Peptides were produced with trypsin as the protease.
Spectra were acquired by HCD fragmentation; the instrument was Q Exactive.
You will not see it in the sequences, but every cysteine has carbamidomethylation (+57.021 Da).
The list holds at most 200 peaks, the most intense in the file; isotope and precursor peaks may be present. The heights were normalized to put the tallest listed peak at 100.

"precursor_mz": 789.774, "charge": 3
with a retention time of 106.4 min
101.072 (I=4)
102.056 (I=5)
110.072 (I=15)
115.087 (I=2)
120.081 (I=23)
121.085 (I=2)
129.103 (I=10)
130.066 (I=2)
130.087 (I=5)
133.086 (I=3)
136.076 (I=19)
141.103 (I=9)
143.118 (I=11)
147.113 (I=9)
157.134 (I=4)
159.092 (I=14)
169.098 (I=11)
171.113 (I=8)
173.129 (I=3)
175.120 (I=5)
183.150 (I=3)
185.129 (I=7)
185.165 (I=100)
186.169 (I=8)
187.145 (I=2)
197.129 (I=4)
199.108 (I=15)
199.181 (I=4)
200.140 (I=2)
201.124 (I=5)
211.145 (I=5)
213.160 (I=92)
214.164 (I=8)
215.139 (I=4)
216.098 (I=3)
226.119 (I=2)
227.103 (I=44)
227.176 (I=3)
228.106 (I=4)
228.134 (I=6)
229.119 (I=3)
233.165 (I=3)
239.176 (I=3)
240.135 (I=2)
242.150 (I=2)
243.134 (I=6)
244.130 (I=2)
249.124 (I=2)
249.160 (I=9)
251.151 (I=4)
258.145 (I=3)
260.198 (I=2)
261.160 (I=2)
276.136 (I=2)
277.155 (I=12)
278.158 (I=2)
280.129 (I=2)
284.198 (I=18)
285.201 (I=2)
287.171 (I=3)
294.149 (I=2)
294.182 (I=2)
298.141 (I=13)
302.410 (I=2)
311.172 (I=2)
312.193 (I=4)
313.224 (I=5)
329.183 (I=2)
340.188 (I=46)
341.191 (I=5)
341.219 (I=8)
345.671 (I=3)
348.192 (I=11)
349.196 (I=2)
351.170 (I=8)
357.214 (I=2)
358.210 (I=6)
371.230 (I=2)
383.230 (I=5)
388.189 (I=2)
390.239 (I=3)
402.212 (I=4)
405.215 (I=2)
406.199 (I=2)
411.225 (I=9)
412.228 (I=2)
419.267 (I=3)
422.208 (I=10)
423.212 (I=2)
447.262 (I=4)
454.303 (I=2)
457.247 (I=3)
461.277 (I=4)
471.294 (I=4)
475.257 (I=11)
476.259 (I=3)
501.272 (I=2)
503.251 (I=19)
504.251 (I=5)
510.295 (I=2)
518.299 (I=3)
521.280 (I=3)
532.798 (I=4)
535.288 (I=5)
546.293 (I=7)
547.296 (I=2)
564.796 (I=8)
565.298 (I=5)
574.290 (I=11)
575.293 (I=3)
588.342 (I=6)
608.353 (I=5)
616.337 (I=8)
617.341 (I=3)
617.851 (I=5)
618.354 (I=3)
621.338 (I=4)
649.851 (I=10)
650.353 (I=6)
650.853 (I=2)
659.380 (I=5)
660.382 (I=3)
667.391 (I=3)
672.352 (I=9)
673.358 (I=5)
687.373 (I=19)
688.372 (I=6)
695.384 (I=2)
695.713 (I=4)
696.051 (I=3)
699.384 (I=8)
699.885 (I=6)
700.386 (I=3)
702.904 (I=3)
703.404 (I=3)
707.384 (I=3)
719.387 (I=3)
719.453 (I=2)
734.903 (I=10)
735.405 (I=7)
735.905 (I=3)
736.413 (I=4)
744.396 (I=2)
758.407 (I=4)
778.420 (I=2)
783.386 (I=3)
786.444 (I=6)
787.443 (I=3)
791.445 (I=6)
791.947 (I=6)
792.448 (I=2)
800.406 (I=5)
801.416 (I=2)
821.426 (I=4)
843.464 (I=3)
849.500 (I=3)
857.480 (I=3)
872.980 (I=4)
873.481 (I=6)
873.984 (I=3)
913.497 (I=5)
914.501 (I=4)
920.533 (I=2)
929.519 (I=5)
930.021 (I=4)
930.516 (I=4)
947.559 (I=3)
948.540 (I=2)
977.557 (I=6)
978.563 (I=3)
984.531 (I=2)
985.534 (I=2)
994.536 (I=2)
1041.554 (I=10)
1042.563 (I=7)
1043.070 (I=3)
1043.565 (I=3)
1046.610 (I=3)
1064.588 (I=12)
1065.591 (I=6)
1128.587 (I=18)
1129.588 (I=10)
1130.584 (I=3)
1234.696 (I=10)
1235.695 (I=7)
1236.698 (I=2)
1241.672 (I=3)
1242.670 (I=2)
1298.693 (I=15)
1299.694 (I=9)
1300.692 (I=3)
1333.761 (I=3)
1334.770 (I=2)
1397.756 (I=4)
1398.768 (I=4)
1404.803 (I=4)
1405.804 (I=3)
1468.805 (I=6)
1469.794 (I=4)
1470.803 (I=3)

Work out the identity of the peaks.
y1 (147.11), y2 (294.15), y3 (351.17), y4 (422.21), y5 (535.29), y6 (672.35), y7 (800.41), y8 (913.50), y8^2 (457.25), y9 (984.53), y10 (1041.55), y10^2 (521.28), y11 (1128.59), y11^2 (564.80), y12 (1241.67), y12^2 (621.34), y13 (1298.69), y13^2 (649.85), y14 (1397.76), y14^2 (699.38), y15 (1468.81), y15^2 (734.90), y16^2 (791.45), y17^2 (872.98), y18^2 (929.52), y20^3 (695.38), b2 (213.16), b3 (284.20), b5 (510.30), b7 (786.44), y1-H2O (129.10), y1-NH3 (130.09), y3-CH4SO (287.17), y4-CH4SO (358.21), y5-CH4SO (471.29), y6-CH4SO (608.35), y7-CH4SO (736.41), y7-NH3 (783.39), y8-CH4SO (849.50), y9-CH4SO (920.53), y10-CH4SO (977.56), y11-CH4SO (1064.59), y11-CH4SO^2 (532.80), y13-CH4SO (1234.70), y13-CH4SO^2 (617.85), y14-CH4SO (1333.76), y15-CH4SO (1404.80), y15-CH4SO^2 (702.90), a2 (185.17), int(AP-CO) (141.10), int(VA-CO) (143.12), int(IA-CO) (157.13), int(AP) (169.10), int(VA) (171.11), int(IS-CO) (173.13), int(IA) (185.13), int(PE-CO) (199.11), int(IS) (201.12), int(EL-CO) (215.14), int(SGA) (216.10), int(PE) (227.10), int(AVG) (228.13), int(GIS-H2O) (240.14), int(IQ) (242.15), int(EL) (243.13), int(LY-CO) (249.16), int(HL) (251.15), int(GIS) (258.15), int(LY) (277.16), int(APE-H2O) (280.13), int(APE) (298.14), int(ISGA) (329.18), int(PEL) (340.19), int(IAVG) (341.22), int(YIA) (348.19), int(VGIS) (357.21), int(ELY-H2O) (388.19), int(LYI) (390.24), int(ELY) (406.20), int(APEL) (411.23), int(YIAV) (447.26), int(LYIA) (461.28), int(PELY) (503.25), int(PELYI) (616.34), int(PELYIA) (687.37), Q immonium (101.07), E immonium (102.06), H immonium (110.07), Y immonium (136.08), a2+i (186.17), b2+i (214.16), int(PE)+i (228.11), int(LY)+i (278.16), b3+i (285.20), int(PEL)+i (341.19), int(YIA)+i (349.20), int(APEL)+i (412.23), y4+i (423.21), int(PELY)+i (504.25), y11^2+i (565.30), int(PELYI)+i (617.34), y13-CH4SO^2+i (618.35), y13^2+i (650.35), y13^2+2i (650.85), y6+i (673.36), int(PELYIA)+i (688.37), y20^3+i (695.71), y20^3+2i (696.05), y14^2+i (699.89), y14^2+2i (700.39), y15-CH4SO^2+i (703.40), y15^2+i (735.41), y15^2+2i (735.91), b7+i (787.44), y16^2+i (791.95), y16^2+2i (792.45), y7+i (801.42), y17^2+i (873.48), y17^2+2i (873.98), y8+i (914.50), y18^2+i (930.02), y18^2+2i (930.52), y10-CH4SO+i (978.56), y9+i (985.53), y10+i (1042.56), y10+2i (1043.57), y11-CH4SO+i (1065.59), y11+i (1129.59), y11+2i (1130.58), y13-CH4SO+i (1235.70), y13-CH4SO+2i (1236.70), y12+i (1242.67), y13+i (1299.69), y13+2i (1300.69), y14-CH4SO+i (1334.77), y14+i (1398.77), y15-CH4SO+i (1405.80)

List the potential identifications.
* IVAPELYIAVGISGAIQHLAGM[Oxidation]K	almost certain